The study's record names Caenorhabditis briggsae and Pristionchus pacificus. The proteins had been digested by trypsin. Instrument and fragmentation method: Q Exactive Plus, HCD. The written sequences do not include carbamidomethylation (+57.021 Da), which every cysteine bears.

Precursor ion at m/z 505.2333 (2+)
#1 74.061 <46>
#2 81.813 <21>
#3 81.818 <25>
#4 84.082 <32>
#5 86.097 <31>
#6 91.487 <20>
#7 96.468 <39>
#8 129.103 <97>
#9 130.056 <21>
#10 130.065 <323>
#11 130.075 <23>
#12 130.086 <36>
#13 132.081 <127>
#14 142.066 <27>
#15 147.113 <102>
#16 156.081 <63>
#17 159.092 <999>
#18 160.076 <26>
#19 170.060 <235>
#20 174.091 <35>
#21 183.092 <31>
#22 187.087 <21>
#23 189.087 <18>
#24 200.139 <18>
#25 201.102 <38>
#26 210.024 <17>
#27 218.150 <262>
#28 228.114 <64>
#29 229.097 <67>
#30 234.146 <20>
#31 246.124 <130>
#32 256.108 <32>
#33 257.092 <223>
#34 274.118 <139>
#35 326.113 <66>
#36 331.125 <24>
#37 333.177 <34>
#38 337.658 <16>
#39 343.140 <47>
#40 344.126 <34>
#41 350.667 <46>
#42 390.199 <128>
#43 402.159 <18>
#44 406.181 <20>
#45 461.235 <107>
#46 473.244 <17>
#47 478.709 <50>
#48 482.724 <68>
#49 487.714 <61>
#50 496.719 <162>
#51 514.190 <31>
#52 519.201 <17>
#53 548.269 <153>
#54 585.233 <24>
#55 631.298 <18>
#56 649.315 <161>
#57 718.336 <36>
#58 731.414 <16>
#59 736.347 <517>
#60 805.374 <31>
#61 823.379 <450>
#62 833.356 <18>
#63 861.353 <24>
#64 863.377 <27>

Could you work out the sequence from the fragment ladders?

Neutral precursor mass: 1008.452 Da, from m/z 505.2333 at charge 2+.

y ions in order from the C-terminus, measured from water plus a proton (19.018):
y1 147.113: +128.095 = K
y2 218.150: +71.037 = A
y3 333.177: +115.027 = D
y4 390.199: +57.022 = G
y5 461.235: +71.036 = A
y6 548.269: +87.034 = S
y7 649.315: +101.046 = T
y8 736.347: +87.032 = S
y9 823.379: +87.032 = S
Going from the last y ion to the whole peptide (MH+): 186.08 = W

The match is WSSTSAGDAK (calculated mass 1008.451 Da).

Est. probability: 99%
Fragment assignments: 147.11 = y1 +K | 218.15 = y2 +A | 333.18 = y3 +D | 390.20 = y4 +G | 461.24 = y5 +A | 548.27 = y6 +S | 649.32 = y7 +T | 736.35 = y8 +S | 823.38 = y9 +S | 274.12 = b2 +WS | 129.10 = y1-H2O | 130.09 = y1-NH3 | 200.14 = y2-H2O | 631.30 = y7-H2O | 718.34 = y8-H2O | 805.37 = y9-H2O | 256.11 = b2-H2O | 343.14 = b3-H2O | 246.12 = a2 | 496.72 = p-NH3^2+ | 189.09 = ST internal | 331.13 = SAGD internal | 74.06 = imm(T) | 84.08 = imm(K-NH3) | 159.09 = imm(W)